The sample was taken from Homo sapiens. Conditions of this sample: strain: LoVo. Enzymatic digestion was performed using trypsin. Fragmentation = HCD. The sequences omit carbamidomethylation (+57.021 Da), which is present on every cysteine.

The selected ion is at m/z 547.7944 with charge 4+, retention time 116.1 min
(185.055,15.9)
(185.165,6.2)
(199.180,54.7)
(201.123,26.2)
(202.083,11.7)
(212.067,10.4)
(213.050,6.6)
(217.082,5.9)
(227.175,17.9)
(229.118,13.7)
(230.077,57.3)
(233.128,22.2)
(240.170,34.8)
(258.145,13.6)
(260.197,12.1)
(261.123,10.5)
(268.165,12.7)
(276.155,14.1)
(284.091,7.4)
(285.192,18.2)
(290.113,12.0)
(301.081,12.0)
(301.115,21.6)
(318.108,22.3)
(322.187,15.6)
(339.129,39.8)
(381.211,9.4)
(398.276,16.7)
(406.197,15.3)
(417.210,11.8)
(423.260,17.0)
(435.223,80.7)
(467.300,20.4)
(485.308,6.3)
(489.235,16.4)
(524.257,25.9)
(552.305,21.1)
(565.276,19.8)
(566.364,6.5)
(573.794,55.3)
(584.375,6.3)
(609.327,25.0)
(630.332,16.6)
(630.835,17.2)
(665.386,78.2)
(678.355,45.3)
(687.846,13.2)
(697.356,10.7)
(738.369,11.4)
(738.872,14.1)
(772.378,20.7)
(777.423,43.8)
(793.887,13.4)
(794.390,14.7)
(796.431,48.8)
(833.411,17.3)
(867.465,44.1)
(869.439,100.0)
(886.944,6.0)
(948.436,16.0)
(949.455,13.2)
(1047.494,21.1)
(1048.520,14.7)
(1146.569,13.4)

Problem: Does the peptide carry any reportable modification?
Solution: Yes, the peptide has carbamylation on the N-terminus.

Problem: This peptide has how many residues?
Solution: Number of residues: 18.

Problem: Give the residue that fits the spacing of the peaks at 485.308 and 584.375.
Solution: Observed difference: 99.067. Matching residue: valine (V). Residue mass: 99.068.

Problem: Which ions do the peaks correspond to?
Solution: 258.145 y2-H2O, 268.165 b2-NH3, 276.155 y2, 285.192 b2, 398.276 b3, 417.210 y6++, 467.300 b4-H2O, 485.308 b4, 524.257 y8++, 565.276 y9-NH3++, 566.364 b5-H2O, 573.794 y9++, 584.375 b5, 630.332 y10++, 630.835 y10++ isotope, 687.846 y11++, 738.369 y12++, 738.872 y12++ isotope, 793.887 y13-H2O++, 794.390 y13-H2O++ isotope, 833.411 y6, 886.944 y15-H2O++, 948.436 y7, 1047.494 y8, 1146.569 y9

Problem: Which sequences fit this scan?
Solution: [+43.0058]-KLISVETDIVVDHYKEEK [secure, 98%]